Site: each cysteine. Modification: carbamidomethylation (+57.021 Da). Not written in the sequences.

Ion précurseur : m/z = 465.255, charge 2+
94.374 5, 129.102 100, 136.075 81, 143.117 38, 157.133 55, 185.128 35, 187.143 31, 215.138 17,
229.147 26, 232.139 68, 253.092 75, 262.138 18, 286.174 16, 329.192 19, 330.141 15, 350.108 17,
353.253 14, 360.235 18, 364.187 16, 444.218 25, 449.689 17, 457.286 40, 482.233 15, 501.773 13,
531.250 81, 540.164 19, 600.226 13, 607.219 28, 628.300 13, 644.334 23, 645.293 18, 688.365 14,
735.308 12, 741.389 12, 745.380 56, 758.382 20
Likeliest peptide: ALTISPDGR
Match confidence: 99%
Mods: none | Formula: C39H68N12O14 | Calculated mass: 928.4978 Da | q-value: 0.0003 | Precursor neutral mass: 928.495 Da | Residues whose order the peaks leave open: A1-L2, P6-D7, G8-R9
Peak identities: 157.133 [a2]; 185.128 [b2]; 232.139 [y2]; 286.174 [b3]; 330.141 [y3-NH3]; 364.187 [y7-H2O^2]; 444.218 [y4]; 531.250 [y5]; 644.334 [y6]; 745.380 [y7]

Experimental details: Digestion enzyme: trypsin. Mass spectrometer Orbitrap Fusion Lumos, fragmentation HCD.